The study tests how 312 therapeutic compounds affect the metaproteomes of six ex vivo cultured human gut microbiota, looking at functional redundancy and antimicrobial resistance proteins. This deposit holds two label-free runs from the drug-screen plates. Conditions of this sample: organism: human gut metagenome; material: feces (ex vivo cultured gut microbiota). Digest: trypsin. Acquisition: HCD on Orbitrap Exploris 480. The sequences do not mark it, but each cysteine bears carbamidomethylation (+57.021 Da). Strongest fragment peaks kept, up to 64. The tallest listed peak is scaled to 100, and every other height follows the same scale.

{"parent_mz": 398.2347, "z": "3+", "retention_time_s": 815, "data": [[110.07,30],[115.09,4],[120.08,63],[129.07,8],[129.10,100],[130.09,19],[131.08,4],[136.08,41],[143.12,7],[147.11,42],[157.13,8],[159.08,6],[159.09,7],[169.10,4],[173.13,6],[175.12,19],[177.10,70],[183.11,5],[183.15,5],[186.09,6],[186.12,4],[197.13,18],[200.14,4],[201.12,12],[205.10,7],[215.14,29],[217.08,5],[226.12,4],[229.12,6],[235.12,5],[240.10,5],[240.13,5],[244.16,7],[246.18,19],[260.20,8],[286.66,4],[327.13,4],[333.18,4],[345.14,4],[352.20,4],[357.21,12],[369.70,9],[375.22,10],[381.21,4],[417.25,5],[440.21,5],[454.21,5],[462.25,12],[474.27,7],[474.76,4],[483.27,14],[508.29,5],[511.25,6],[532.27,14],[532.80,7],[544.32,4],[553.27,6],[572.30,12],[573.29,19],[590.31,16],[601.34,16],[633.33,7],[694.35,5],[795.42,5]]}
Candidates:
- KVGIGHGNLAAR - fairly high, 90%
Error: -1.1 ppm; Precursor neutral mass: 1191.682 Da; Order not shown by the fragments: G3-I4, N8-A11
Fragment ions:
  110.07 imm. H
  175.12 y1
  601.34 y6
  483.27 y10^2
  369.70 y7^2
  532.80 y11^2
  795.42 y8
  544.32 y5